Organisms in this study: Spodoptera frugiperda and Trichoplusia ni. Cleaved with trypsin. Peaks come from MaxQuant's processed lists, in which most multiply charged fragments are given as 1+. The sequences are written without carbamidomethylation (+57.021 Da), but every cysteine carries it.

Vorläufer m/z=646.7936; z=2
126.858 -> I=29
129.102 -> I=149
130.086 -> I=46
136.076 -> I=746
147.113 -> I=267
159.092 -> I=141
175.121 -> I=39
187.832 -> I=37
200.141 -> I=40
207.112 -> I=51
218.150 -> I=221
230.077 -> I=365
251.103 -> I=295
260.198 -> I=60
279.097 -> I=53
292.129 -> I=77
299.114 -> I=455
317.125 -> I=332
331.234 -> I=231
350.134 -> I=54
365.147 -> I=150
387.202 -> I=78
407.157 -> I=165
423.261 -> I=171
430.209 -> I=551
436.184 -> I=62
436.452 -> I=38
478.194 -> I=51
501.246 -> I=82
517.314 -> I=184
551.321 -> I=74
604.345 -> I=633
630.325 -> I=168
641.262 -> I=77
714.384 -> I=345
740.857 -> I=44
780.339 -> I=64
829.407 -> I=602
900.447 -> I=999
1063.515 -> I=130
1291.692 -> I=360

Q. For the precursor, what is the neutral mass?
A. The value is 1291.573 Da, the product of (m/z − 1.00728) and 2.

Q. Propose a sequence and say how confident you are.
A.
- GGDYADYQYLK (99%)

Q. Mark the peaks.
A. y1+ = 147.113 | y2+ = 260.198 | y3+ = 423.261 | y4+ = 551.321 | y5+ = 714.384 | y6+ = 829.407 | y7+ = 900.447 | y8+ = 1063.515 | b3+ = 230.077 | y1-H2O+ = 129.102 | y1-NH3+ = 130.086 | int. DY-CO = 251.103 | int. DY = 279.097 | int. YQ = 292.129 | int. DYA = 350.134 | int. DYQ = 407.157 | int. ADYQ = 478.194 | immonium Y = 136.076

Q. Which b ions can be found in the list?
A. b3.

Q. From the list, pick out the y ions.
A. y1, y2, y3, y4, y5, y6, y7 and y8.

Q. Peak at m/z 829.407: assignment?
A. The signal at m/z 829.407 is annotated y6+: the last 6 residues (DYQYLK), charge 1+.